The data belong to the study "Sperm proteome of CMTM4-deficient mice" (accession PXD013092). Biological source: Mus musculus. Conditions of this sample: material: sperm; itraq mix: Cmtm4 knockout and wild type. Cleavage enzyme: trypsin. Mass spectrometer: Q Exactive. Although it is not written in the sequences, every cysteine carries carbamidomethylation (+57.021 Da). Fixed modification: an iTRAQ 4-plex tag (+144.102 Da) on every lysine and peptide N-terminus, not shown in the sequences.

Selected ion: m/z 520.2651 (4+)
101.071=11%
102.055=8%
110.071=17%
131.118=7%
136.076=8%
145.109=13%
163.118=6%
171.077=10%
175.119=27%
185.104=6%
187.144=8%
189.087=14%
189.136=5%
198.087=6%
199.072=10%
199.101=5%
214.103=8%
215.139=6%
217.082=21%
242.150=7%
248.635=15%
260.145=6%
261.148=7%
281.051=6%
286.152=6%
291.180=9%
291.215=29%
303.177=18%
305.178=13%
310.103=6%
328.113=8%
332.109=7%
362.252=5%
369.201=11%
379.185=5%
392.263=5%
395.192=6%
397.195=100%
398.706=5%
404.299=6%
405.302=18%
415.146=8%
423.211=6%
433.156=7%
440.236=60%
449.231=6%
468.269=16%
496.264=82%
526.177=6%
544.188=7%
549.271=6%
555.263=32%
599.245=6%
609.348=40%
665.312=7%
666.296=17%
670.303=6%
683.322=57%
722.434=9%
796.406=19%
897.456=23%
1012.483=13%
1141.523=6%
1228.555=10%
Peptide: DHVLLQSEDTIQDHQR - high, 99%
Monoisotopic mass: 2077.0310 Da | Precursor error: +0.1 ppm | Matched intensity: 79% | Bond coverage: 14 of 15 | Protein match: Outer dynein arm-docking complex subunit 3 (ODAD3, Q8BSN3) | Residues: 321-336 | Species: Mus musculus | Precursor neutral mass: 2077.031 Da | Order not fixed by the main ion series: D1-H2
Fragment assignments:
101.071=11% = Q immonium
102.055=8% = E immonium
110.071=17% = H immonium
131.118=7% = none
136.076=8% = none
145.109=13% = whole tag
163.118=6% = none
171.077=10% = none
175.119=27% = y1
185.104=6% = none
187.144=8% = TI-28 internal
189.087=14% = SE-28 internal
189.136=5% = none
198.087=6% = none
199.072=10% = SE-18 internal
199.101=5% = b2^2
214.103=8% = none
215.139=6% = TI internal
217.082=21% = SE internal
242.150=7% = LQ internal
248.635=15% = b3^2
260.145=6% = none
261.148=7% = none
281.051=6% = none
286.152=6% = y2-17
291.180=9% = none
291.215=29% = none
303.177=18% = y2
305.178=13% = b4^2
310.103=6% = none
328.113=8% = none
332.109=7% = SED internal
362.252=5% = none
369.201=11% = a2
379.185=5% = b2-18
392.263=5% = none
395.192=6% = none
397.195=100% = b2
398.706=5% = y6^2
404.299=6% = none
405.302=18% = none
415.146=8% = none
423.211=6% = y3-17
433.156=7% = SEDT internal
440.236=60% = y3
449.231=6% = y7^2
468.269=16% = a3
496.264=82% = b3
526.177=6% = none
544.188=7% = none
549.271=6% = none
555.263=32% = y4
599.245=6% = none
609.348=40% = b4
665.312=7% = y5-18
666.296=17% = y5-17
670.303=6% = y11-17^2
683.322=57% = y5
722.434=9% = b5
796.406=19% = y6
897.456=23% = y7
1012.483=13% = y8
1141.523=6% = y9
1228.555=10% = y10